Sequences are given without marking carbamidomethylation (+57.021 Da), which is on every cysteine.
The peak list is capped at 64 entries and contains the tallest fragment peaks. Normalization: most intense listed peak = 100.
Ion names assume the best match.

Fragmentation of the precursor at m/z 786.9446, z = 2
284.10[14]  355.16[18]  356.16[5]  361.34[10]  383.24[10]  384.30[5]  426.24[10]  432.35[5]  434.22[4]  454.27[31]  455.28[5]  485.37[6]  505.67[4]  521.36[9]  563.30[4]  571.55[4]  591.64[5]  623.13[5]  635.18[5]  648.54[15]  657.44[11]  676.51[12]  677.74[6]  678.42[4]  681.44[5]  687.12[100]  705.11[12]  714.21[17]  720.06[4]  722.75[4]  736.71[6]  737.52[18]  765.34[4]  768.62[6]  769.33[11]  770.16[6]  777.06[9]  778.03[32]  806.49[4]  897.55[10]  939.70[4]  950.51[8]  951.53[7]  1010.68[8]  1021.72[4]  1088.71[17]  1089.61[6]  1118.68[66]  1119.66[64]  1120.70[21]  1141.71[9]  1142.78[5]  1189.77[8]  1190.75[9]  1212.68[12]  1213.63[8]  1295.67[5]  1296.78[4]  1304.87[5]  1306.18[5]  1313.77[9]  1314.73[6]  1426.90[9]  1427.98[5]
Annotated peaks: 361.34 y3, 432.35 y4, 485.37 b4, 563.30 y5, 623.13 y11++, 657.44 b12++, 676.51 y6, 681.44 b6, 687.12 y12++, 714.21 b13++, 768.62 b7, 778.03 precursor-H2O++, 897.55 b8, 1010.68 b9, 1088.71 y10, 1089.61 y10 isotope, 1141.71 b10, 1142.78 b10 isotope, 1212.68 b11, 1213.63 b11 isotope, 1295.67 b12-H2O, 1313.77 b12, 1314.73 b12 isotope, 1426.90 b13, 1427.98 b13 isotope
Top candidate: AEKRPVSEIMATLK, 99%
Modifications: none | Theoretical neutral mass: 1571.8705 Da | Share of listed intensity explained: 42% | Bonds covered: 11 of 13 | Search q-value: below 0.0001 | Protein's organism: Cutibacterium granulosum

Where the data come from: The specimen is from Cutibacterium granulosum DSM 20700. Digested with trypsin. Recorded with CID fragmentation (instrument: Orbitrap Fusion Lumos). Expect fragment mass errors of up to 0.5 m/z.